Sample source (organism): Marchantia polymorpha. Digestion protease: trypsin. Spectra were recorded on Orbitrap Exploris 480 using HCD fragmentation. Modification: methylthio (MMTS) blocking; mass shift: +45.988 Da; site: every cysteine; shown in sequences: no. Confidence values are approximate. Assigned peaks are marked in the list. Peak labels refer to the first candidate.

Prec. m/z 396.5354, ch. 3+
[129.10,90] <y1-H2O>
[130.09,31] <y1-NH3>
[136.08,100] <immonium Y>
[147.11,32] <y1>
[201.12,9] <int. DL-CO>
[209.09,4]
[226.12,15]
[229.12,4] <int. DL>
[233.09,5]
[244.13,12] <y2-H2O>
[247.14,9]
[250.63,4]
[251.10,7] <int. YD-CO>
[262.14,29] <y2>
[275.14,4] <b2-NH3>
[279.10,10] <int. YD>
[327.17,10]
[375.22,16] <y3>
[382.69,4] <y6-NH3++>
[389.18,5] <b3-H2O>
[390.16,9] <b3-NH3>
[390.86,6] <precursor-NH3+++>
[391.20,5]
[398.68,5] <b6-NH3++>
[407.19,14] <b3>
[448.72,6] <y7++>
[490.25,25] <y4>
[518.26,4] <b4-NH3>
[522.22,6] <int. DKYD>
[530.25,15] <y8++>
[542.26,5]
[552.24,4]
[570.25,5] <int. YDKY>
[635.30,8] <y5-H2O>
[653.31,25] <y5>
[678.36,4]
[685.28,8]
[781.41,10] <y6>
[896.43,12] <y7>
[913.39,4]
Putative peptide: KYDKYDLDK (99%)
PTMs: none | Elemental formula: C54H82N12O18 | Calculated mass: 1186.5870 Da | Precursor error: -2.2 ppm | Bonds covered: 8 of 8 | Neutral mass: 1186.584 Da